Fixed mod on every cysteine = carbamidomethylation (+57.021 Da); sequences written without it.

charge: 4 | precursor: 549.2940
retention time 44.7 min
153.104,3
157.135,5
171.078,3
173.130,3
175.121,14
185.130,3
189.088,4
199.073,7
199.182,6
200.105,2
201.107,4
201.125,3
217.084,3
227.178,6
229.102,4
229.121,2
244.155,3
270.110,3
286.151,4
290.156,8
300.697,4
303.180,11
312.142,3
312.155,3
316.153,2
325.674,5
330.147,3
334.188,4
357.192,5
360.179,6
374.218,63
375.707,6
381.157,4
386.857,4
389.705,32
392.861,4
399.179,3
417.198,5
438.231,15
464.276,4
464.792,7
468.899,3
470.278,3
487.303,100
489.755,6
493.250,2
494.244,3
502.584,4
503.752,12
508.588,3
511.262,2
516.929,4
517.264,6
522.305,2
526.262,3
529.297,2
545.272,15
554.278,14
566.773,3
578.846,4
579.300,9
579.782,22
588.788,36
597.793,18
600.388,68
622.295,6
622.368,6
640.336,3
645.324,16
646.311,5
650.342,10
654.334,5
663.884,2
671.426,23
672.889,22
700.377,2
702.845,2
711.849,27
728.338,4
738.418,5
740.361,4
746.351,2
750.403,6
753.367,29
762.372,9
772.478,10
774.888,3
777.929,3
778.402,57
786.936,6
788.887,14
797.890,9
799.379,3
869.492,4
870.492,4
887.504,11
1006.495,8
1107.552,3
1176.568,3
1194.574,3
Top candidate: RLGHDAQPMTSLDTAILAQR [99%]
Elemental formula: C92H156N30O30S
Mass error: +6.6 ppm
Intensity explained: 80%
Precursor neutral mass: 2193.147 Da
Annotation:
mz,ion
157.14,internal AI-CO
171.08,internal TS-H2O
173.13,internal SL-CO
175.12,y1
185.13,internal AI
189.09,internal TS
199.07,internal DT-H2O
199.18,internal IL-CO
200.11,internal AQ
201.11,internal PM-CO
201.13,internal SL
217.08,internal DT
227.18,internal IL
229.10,internal PM
229.12,internal LD
244.16,y4++
286.15,y2-NH3
290.16,b5++
300.70,y5++
303.18,y2
316.15,internal SLD
325.67,b6++
357.19,y3-NH3
374.22,y3
381.16,internal GHDA
389.71,b7++
417.20,internal TSLD
438.23,b8++
464.28,b4
470.28,y4-NH3
487.30,y4
503.75,b9++
508.59,b14+++
545.27,b10-H2O++
554.28,b10++
579.30,b5
588.79,b11-H2O++
597.79,b11++
600.39,y5
645.32,b12-H2O++
650.34,b6
654.33,b12++
671.43,y6
700.38,y13-NH3++
702.85,b13-H2O++
711.85,b13++
750.40,a7
753.37,b14-H2O++
762.37,b14++
772.48,y7
778.40,b7
788.89,b15-H2O++
797.89,b15++
869.49,y8-H2O
887.50,y8
1006.50,b9
1107.55,b10
1176.57,b11-H2O
1194.57,b11

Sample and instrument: The biological source of the sample is Homo sapiens. The sample was digested using trypsin. Fragmentation type: HCD.